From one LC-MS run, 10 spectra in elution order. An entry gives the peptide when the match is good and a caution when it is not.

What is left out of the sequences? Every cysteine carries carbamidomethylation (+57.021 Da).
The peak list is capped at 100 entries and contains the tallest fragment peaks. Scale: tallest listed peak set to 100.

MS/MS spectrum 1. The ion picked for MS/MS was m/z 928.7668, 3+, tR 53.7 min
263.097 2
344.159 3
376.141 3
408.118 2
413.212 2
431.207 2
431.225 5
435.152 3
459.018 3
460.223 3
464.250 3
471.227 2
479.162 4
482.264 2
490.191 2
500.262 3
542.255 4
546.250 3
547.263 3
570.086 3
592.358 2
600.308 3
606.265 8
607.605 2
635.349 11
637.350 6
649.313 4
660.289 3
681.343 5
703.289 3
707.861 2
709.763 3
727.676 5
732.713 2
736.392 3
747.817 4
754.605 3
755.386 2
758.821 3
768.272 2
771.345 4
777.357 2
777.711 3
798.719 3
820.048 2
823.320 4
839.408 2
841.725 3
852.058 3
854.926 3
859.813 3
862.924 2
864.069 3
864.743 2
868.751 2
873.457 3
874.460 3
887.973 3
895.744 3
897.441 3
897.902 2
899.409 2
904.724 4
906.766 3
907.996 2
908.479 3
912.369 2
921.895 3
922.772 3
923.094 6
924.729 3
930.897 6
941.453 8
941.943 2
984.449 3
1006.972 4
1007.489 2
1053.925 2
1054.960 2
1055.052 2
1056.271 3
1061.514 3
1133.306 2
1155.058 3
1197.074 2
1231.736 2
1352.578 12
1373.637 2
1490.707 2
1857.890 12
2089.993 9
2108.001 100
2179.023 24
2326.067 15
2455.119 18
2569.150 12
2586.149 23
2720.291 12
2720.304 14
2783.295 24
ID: VVM(ox)EMAPEGTQYASSSQVHTPLSYR, 0.45 / VVMEM(ox)APEGTQYASSSQVHTPLSYR, 0.45
Too few site-determining ions to place the modification firmly.
Measured neutral mass: 2783.279 Da
Identified fragments, assuming the first: 2108.001 = y(19), 2179.023 = y(20), 2586.149 = y(23), 1352.578 = b(12), 2569.150 = y(23)-NH3, 635.349 = y(5), 2089.993 = y(19)-H2O, 606.265 = b(5), 941.453 = y(17)++, 923.094 = precursor-NH3+++, 681.343 = y(12)++, 479.162 = internal M(ox)EMA, 736.392 = y(6), 895.744 = y(24)+++, 874.460 = y(7) 13C, 922.772 = precursor-H2O+++, 873.457 = y(7), 707.861 = y(13)-H2O++

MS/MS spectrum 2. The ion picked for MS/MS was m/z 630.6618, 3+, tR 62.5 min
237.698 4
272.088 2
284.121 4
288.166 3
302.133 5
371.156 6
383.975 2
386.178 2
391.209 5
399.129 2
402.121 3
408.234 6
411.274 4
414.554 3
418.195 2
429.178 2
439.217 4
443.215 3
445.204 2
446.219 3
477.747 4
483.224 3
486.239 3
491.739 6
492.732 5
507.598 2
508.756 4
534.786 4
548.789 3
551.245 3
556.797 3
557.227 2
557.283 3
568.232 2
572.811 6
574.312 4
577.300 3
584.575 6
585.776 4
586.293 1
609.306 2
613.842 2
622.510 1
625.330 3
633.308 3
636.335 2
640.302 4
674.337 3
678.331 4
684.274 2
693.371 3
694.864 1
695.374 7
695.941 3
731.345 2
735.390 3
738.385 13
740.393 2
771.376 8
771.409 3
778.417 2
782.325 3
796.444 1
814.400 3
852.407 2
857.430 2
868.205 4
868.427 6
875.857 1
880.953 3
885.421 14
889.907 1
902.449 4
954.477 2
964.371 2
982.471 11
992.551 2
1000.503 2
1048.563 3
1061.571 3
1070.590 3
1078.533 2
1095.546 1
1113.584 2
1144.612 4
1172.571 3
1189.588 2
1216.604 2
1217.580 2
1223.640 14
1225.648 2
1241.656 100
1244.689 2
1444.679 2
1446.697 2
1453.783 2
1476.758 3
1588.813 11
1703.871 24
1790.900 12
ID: VSDISFPPGRPTFDNIK, 0.99
Chemical formula: C86H132N22O26 | Calculated monoisotopic mass: 1888.9683 Da | Cleavages seen: 9 of 16 | Measured neutral mass: 1888.964 Da | Order not fixed by the main ion series: P8-P11, F13-K17
Identified fragments: 1241.656 = y(11), 1703.871 = y(15), 1223.640 = y(11)-H2O, 738.385 = y(13)++, 1790.900 = y(16), 572.811 = y(10)++, 408.234 = internal PPGR, 302.133 = b(3), 284.121 = b(3)-H2O, 1144.612 = y(10), 577.300 = b(11)++, 636.335 = y(5), 694.864 = y(12)++

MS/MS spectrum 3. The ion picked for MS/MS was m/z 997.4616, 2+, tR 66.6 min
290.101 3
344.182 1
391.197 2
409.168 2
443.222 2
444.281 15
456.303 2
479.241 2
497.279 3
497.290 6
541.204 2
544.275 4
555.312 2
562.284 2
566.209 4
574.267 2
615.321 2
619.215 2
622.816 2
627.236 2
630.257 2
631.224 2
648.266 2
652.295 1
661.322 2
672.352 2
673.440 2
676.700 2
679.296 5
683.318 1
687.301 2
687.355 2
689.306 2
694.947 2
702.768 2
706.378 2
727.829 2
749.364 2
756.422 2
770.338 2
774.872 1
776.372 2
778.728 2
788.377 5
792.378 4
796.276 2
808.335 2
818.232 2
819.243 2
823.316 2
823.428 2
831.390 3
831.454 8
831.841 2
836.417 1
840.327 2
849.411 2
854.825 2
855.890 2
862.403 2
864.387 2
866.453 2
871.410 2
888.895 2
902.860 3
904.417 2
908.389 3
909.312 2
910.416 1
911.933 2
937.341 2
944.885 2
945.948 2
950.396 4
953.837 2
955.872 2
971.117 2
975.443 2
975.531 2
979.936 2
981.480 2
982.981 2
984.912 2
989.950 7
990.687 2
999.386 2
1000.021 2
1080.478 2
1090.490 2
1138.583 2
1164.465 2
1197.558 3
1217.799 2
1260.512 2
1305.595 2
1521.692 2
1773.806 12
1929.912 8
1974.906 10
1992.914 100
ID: GYPEELVCEAEGYPQPR, 0.45
Measured neutral mass: 1992.909 Da
Identified fragments: 1773.806 = y(15), 788.377 = b(7), 497.279 = y(4), 689.306 = b(6), 1305.595 = y(11)

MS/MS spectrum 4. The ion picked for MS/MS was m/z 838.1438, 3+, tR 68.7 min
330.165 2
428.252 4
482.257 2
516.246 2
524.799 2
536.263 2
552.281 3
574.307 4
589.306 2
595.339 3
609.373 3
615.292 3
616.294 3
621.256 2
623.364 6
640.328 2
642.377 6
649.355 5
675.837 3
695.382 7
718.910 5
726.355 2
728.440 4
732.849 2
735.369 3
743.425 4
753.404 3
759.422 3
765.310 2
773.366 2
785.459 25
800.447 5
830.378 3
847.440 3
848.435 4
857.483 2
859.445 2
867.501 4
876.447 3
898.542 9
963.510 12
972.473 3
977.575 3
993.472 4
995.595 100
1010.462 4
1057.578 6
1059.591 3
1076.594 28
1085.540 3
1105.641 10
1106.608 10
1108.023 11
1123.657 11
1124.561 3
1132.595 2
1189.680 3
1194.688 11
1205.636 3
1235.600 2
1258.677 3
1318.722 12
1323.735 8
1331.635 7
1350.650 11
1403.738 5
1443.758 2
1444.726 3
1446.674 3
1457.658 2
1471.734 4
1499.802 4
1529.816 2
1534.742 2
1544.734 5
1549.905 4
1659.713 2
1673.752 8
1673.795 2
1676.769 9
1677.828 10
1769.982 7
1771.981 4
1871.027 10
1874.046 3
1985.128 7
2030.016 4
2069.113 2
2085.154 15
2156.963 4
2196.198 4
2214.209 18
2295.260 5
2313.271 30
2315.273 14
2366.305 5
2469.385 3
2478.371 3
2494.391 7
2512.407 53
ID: AKVETITGYLIEAQPLGGSRPAIK, 0.99
Chemical formula: C113H190N30O34 | Calculated monoisotopic mass: 2511.4061 Da | Cleavages seen: 16 of 23 | Measured neutral mass: 2511.410 Da | Order not fixed by the main ion series: A1-K2, T5-I6, G18-I23
Identified fragments: 995.595 = y(10), 2512.407 = precursor, 2313.271 = y(22), 1076.594 = b(10), 785.459 = y(8), 2214.209 = y(21), 963.510 = b(9), 1318.722 = b(12), 1123.657 = y(11), 1194.688 = y(12), 1871.027 = y(18), 1105.641 = y(11)-H2O, 898.542 = y(9), 1323.735 = y(13), 695.382 = b(13)++, 1769.982 = y(17), 642.377 = b(6), 2295.260 = y(22)-H2O, 800.447 = b(8), 2366.305 = b(23), 718.910 = y(14)++, 1549.905 = y(15), 2196.198 = y(21)-H2O, 743.425 = b(7), 428.252 = b(4), 1499.802 = b(14)-H2O, 728.440 = y(7), 977.575 = y(10)-H2O, 595.339 = b(11)++, 759.422 = b(14)++, 1189.680 = b(11), 482.257 = b(9)++, 330.165 = internal VET

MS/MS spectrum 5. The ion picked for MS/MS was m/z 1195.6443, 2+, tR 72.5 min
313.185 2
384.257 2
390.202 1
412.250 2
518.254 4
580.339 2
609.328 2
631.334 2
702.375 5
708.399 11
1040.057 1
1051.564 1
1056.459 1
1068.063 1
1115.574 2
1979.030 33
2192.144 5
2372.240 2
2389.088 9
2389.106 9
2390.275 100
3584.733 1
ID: VVGGVPAQPTQIQWQVAIQEGGK, 0.99
Chemical formula: C107H172N30O32 | Calculated monoisotopic mass: 2389.2754 Da | Cleavages seen: 11 of 22 | Measured neutral mass: 2389.274 Da | Order not fixed by the main ion series: P6-A7, P9-Q13, W14-V16, E20-K23
Identified fragments: 2390.275 = precursor, 1979.030 = y(18), 708.399 = b(8), 2192.144 = y(21), 702.375 = y(7), 518.254 = y(5), 1115.574 = y(10), 580.339 = b(7), 412.250 = b(5), 631.334 = y(6), 384.257 = a(5), 313.185 = b(4), 1068.063 = y(20)++, 390.202 = y(4)

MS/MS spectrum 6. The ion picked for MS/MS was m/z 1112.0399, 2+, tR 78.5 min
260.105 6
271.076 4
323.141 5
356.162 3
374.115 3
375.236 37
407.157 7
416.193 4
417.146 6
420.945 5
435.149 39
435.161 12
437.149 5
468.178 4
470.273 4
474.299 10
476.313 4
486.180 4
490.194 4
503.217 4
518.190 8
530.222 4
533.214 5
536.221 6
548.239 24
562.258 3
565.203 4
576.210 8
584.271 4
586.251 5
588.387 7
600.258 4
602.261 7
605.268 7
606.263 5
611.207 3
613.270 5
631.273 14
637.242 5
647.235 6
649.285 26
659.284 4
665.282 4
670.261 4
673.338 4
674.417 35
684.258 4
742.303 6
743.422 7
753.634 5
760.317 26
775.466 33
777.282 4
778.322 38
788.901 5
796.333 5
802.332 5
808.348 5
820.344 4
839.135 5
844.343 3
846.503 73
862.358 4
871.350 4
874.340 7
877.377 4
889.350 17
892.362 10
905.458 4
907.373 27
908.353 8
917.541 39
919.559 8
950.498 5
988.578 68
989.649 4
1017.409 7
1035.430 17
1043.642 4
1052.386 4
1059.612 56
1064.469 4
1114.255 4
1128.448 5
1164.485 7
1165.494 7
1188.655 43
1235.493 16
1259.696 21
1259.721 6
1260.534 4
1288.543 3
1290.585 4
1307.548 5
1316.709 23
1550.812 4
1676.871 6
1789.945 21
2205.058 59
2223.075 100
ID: SSMEITEEGAEAAAATSLVISR, 0.99
Chemical formula: C91H155N25O37S | Calculated monoisotopic mass: 2222.0736 Da | Cleavages seen: 15 of 21 | Measured neutral mass: 2222.065 Da | Order not fixed by the main ion series: S1-E4, S17-L18, I20-R22
Identified fragments: 2223.075 = precursor, 846.503 = y(8), 988.578 = y(10), 1059.612 = y(11), 1188.655 = y(12), 917.541 = y(9), 435.149 = b(4), 778.322 = b(7), 375.236 = y(3), 674.417 = y(6), 775.466 = y(7), 907.373 = b(8), 649.285 = b(6), 760.317 = b(7)-H2O, 548.239 = b(5), 1316.709 = y(14), 1259.696 = y(13), 889.350 = b(8)-H2O, 1035.430 = b(10), 1235.493 = b(12), 631.273 = b(6)-H2O, 474.299 = y(4), 1165.494 = b(11) 13C, 1017.409 = b(10)-H2O, 1164.485 = b(11), 407.157 = a(4), 417.146 = b(4)-H2O, 950.498 = y(19)-H2O++, 530.222 = b(5)-H2O, 1288.543 = b(13)-H2O

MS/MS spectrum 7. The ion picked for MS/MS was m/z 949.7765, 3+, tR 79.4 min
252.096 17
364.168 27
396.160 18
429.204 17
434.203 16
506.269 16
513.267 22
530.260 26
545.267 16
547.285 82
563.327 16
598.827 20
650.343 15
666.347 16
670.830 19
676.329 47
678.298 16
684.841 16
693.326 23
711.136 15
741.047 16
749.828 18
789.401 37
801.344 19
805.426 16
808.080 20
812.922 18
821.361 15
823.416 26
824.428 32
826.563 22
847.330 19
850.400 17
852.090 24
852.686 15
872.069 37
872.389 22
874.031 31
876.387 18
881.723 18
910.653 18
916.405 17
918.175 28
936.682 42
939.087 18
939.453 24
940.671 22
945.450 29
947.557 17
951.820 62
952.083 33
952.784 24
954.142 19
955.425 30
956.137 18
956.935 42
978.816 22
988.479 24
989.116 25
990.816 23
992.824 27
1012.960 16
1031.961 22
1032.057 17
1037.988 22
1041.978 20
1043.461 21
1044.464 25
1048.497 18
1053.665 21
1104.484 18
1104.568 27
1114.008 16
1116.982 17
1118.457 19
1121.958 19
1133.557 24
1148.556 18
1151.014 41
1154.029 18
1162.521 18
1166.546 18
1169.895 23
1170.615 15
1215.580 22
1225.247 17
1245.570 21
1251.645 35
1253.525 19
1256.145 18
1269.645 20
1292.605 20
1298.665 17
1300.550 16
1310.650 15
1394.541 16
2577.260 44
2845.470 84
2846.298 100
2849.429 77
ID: AQSFIYIDPAQM(ox)TDSTSWLESQQGK, 0.90
Chemical formula: C124H187N31O44S | Calculated monoisotopic mass: 2846.3069 Da | Cleavages seen: 6 of 24 | Measured neutral mass: 2846.308 Da | Order not fixed by the main ion series: A1-F4, Y6-I7, P9-W18, E20-K25
Identified fragments: 547.285 = b(5), 676.329 = y(6), 1151.014 = y(20)++, 789.401 = y(7), 955.425 = y(17)++, 530.260 = b(5)-NH3, 693.326 = b(6)-NH3, 1012.960 = y(18)++, 434.203 = b(4), 805.426 = b(7)-H2O

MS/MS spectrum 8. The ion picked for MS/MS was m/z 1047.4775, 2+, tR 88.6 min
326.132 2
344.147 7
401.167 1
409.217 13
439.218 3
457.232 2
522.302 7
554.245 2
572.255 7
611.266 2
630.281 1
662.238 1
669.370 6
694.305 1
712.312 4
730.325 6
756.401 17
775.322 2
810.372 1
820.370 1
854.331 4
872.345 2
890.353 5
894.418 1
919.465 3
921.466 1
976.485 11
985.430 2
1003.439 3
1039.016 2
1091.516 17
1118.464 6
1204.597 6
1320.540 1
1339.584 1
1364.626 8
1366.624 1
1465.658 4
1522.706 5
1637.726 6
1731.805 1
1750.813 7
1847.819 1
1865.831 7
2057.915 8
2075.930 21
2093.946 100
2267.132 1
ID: EVDLDGTCLDGYSFIFSR, 0.99
Chemical formula: C92H136N22O32S | Calculated monoisotopic mass: 2092.9412 Da | Cleavages seen: 13 of 17 | Measured neutral mass: 2092.940 Da | Order not fixed by the main ion series: E1-V2, G6-T7, F16-R18
Identified fragments: 2093.946 = precursor, 756.401 = y(6), 1091.516 = y(9), 409.217 = y(3), 976.485 = y(8), 1364.626 = y(11), 522.302 = y(4), 1750.813 = y(15), 1865.831 = y(16), 344.147 = b(3), 572.255 = b(5), 1118.464 = b(10), 669.370 = y(5), 730.325 = b(7), 1204.597 = y(10), 1637.726 = y(14), 890.353 = b(8), 1522.706 = y(13), 712.312 = b(7)-H2O, 919.465 = y(7), 439.218 = b(4)-H2O, 1003.439 = b(9), 872.345 = b(8)-H2O, 554.245 = b(5)-H2O, 326.132 = b(3)-H2O, 457.232 = b(4), 611.266 = b(6)-H2O, 985.430 = b(9)-H2O, 1847.819 = y(16)-H2O, 1320.540 = b(12)-H2O, 401.167 = internal DLDG

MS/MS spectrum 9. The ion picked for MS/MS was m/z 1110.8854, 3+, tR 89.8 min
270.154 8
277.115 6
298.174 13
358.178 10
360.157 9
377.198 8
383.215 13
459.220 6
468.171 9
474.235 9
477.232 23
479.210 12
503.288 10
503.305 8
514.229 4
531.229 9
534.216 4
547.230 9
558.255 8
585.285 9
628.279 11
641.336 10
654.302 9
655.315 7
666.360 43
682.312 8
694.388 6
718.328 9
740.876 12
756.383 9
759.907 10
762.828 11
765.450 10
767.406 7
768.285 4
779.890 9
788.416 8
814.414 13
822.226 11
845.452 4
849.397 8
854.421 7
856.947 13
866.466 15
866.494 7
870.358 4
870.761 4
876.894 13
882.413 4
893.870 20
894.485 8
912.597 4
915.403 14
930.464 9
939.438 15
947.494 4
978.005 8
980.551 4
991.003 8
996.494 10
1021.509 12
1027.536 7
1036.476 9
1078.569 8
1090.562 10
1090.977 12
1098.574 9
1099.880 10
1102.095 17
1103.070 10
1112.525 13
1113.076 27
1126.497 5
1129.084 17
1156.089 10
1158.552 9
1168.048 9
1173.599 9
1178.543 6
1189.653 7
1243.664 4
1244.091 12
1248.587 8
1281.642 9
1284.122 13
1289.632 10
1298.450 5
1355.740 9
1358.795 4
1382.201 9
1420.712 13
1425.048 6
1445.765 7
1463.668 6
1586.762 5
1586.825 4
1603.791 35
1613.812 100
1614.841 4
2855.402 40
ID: EFTVPGSQSAATISNLNPGTDYTITVYAVTGR, 0.90
Chemical formula: C146H228N38O51 | Calculated monoisotopic mass: 3329.6416 Da | Cleavages seen: 10 of 31 | Measured neutral mass: 3329.634 Da | Order not fixed by the main ion series: E1-F2, T3-V4, P5-I13, S14-L16, P18-D21, Y22-I24, A28-R32
Identified fragments: 1613.812 = y(15), 666.360 = y(6), 1603.791 = b(16), 477.232 = b(4), 866.466 = y(8), 298.174 = internal TVP, 383.215 = y(7)++, 1021.509 = y(19)++, 503.288 = y(5), 1289.632 = b(13), 360.157 = b(3)-H2O, 277.115 = b(2), 459.220 = b(4)-H2O, 1586.762 = b(16)-NH3, 1243.664 = y(11), 534.216 = internal PGTDY

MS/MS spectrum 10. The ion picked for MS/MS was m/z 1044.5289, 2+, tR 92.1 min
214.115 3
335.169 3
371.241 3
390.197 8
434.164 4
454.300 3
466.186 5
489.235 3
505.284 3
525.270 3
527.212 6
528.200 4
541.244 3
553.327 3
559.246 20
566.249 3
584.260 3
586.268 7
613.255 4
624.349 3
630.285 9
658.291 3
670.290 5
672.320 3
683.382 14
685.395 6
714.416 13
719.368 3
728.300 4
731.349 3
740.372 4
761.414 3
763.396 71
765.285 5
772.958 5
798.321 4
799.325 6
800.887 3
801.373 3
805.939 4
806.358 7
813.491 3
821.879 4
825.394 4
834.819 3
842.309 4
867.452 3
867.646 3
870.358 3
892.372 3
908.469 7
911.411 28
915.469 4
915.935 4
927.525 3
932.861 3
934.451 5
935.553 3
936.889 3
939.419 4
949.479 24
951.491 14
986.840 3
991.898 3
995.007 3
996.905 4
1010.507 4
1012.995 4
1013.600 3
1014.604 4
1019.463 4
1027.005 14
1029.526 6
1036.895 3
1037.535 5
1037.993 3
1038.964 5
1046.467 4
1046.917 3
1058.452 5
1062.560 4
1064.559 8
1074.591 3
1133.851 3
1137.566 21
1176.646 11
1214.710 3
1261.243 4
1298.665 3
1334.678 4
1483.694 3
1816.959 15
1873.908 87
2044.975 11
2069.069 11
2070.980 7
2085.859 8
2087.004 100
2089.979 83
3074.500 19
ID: TLPFYNDYFNVPYPLPK, 0.90
Chemical formula: C104H142N20O26 | Calculated monoisotopic mass: 2087.0404 Da | Cleavages seen: 6 of 16 | Measured neutral mass: 2087.043 Da | Order not fixed by the main ion series: T1-L2, P3-Y8, P12-Y13, P14-K17
Identified fragments: 1873.908 = y(15), 714.416 = y(6), 1334.678 = y(11)-H2O, 454.300 = y(4), 1074.591 = y(9), 813.491 = y(7), 927.525 = y(8)

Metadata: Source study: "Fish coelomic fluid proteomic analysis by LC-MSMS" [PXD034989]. The protease used was trypsin. Run on timsTOF Pro.